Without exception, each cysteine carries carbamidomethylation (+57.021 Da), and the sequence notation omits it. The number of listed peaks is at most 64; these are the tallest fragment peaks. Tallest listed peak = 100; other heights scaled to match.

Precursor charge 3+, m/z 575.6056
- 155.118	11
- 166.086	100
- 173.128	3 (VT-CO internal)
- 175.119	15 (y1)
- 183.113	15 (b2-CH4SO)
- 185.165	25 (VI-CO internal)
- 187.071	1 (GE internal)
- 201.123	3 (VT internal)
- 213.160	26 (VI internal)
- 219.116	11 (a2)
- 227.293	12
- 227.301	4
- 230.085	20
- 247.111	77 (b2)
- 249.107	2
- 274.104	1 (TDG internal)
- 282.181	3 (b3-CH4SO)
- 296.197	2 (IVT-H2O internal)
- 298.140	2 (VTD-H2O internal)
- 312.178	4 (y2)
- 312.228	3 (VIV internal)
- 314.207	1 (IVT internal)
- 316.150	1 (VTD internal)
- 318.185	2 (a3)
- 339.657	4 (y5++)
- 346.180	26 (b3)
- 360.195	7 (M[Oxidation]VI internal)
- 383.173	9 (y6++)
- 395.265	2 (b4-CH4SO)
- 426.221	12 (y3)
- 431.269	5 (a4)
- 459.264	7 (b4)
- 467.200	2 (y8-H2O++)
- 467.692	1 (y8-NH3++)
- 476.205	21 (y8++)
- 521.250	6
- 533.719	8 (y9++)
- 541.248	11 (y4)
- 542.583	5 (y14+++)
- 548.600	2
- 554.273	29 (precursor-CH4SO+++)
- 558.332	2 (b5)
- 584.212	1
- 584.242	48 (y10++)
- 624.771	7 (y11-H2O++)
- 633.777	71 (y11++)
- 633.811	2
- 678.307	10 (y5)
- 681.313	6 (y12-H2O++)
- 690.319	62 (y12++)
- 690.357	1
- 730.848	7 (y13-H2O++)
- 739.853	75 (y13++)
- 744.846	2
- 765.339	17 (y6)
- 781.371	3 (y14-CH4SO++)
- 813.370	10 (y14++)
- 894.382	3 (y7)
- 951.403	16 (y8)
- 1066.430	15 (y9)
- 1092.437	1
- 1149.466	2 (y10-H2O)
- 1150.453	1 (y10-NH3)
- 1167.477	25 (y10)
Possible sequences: {"VM[Oxidation]VIVTDGESHDNHR": "near certain"}
Theoretical neutral mass: 1723.7948 Da
Intensity explained: 81%
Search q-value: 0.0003
Observed mass: 1723.795 Da

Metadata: Species: Homo sapiens. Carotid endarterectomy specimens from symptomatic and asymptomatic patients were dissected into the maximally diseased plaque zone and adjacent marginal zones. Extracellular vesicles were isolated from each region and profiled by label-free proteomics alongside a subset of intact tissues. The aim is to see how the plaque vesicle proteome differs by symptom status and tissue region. Proteins were subjected to digestion with trypsin. Fragmentation was carried out by HCD, with Orbitrap Exploris 480 as the instrument.